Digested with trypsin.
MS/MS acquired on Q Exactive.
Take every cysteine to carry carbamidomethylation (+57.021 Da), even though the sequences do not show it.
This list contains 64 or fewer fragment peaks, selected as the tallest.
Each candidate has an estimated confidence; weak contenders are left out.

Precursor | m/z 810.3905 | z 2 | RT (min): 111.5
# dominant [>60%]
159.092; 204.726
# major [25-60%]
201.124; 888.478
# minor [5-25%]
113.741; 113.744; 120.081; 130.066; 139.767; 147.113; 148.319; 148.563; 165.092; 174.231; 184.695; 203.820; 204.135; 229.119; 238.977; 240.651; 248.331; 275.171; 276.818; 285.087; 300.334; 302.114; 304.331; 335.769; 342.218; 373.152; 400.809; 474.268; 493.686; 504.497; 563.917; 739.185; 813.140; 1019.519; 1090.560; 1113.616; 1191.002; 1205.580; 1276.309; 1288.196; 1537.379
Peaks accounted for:
| m/z | ion |
|---|---|
| 147.113 | y1 |
| 204.135 | y2 |
| 275.171 | y3 |
| 474.268 | y5 |
| 888.478 | y9 |
| 1019.519 | y10 |
| 1090.560 | y11 |
| 1205.580 | y12 |
| 229.119 | b2 |
| 201.124 | a2 |
| 302.114 | WD internal |
| 373.152 | WDA internal |
| 159.092 | immonium W |
Proposed peptide: DLWDAMTEAIQAAGK
Certainty: 99%
Calculated mass: 1618.7661 Da | Precursor mass error: +0.2 ppm | Intensity explained: 44% | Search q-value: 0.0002 | Observed mass: 1618.766 Da